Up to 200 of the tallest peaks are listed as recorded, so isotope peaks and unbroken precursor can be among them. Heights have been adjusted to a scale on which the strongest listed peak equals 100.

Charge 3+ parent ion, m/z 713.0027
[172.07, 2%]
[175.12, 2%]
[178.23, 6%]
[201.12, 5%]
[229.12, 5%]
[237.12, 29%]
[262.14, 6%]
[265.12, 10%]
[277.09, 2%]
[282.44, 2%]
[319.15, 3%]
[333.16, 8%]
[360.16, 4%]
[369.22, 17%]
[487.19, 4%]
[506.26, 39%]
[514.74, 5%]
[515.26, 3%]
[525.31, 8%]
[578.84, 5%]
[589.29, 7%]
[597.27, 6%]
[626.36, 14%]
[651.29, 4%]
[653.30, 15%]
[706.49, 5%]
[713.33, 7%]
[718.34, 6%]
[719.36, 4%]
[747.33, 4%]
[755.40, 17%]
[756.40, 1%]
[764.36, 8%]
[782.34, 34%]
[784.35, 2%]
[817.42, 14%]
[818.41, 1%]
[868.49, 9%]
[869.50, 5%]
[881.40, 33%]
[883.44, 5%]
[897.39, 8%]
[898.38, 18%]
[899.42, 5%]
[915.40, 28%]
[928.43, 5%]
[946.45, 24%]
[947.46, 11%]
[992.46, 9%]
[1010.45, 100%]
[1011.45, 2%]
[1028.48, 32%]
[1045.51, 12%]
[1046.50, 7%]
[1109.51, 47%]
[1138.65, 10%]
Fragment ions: {"1010.45": "y8", "1109.51": "y9", "506.26": "y4", "782.34": "y6", "881.40": "y7", "1028.48": "b9", "237.12": "a2", "915.40": "b8", "946.45": "y8-64", "898.38": "b8-17", "653.30": "y5", "265.12": "b2", "897.39": "b8-18", "333.16": "internal FGQ", "597.27": "b5", "718.34": "y6-64", "262.14": "y2", "201.12": "internal VE-28", "928.43": "y16-17^2", "229.12": "internal VE", "277.09": "internal EM(+15.99)", "172.07": "internal GN", "1011.45": "y8 isotope"}
Best candidate: TYFGQFGNIVEVEM(+15.99)PFDK
Est. probability: 99%
Modifications: oxidation on M14
Error: -0.5 ppm
Intensity explained: 68%
Cleavages seen: 10 of 17
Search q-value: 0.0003
Observed mass: 2135.986 Da

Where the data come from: The sample originates from Drosophila melanogaster. The sample: strain: S2 cells; material: nuclear extract; extract: immunoprecipitation eluate. The enzyme used for digestion was trypsin. The measurements were made on Orbitrap Fusion Lumos.